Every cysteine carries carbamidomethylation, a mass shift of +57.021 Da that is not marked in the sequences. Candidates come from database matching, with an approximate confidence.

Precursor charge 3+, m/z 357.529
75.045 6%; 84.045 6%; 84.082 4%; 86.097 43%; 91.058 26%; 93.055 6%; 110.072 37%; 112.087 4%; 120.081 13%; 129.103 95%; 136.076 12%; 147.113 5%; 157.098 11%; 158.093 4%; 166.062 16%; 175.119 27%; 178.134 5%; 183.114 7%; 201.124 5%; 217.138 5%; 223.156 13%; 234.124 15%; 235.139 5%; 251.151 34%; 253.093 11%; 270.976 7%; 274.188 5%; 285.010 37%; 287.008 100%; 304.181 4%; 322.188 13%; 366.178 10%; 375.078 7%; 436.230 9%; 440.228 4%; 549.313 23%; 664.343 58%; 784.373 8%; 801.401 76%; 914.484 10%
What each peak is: 175.119 is y1; 322.188 is y2; 436.230 is y3; 549.313 is y4; 664.343 is y5; 801.401 is y6; 914.484 is y7; 157.098 is b2; 158.093 is y1-NH3; 784.373 is y6-NH3; 129.103 is a2; 223.156 is int(LH-CO); 251.151 is int(LH); 253.093 is int(HD); 366.178 is int(LHD); 86.097 is immonium L/I; 110.072 is immonium H; 112.087 is immonium R-NH3; 120.081 is immonium F
Rank 1: GVLHDLNFR
P(correct): 0.99
PTMs: none | Share of listed intensity explained: 64% | Bond coverage: 7 of 8 | From protein: Biotin carboxylase (SMACR_09567, A0A8S8ZG96) | Taxon: Sordaria macrospora | Residues the ladder does not order: G1-V2

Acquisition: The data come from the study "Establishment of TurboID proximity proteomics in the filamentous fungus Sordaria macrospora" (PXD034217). Taxonomy: Sordaria macrospora. Sample details: material: mycelium; medium: Sordaria Westergaard's medium with 50 nM biotin and 40 mg/L arginine; time: 4 days growth; treatment: biotin boost 10 µM, 30 min; extract: biotin affinity purification (Strep-Tactin). Cleaved with trypsin. Instrument of acquisition: Q Exactive HF. The software merged each recognised isotope cluster into one peak at charge 1.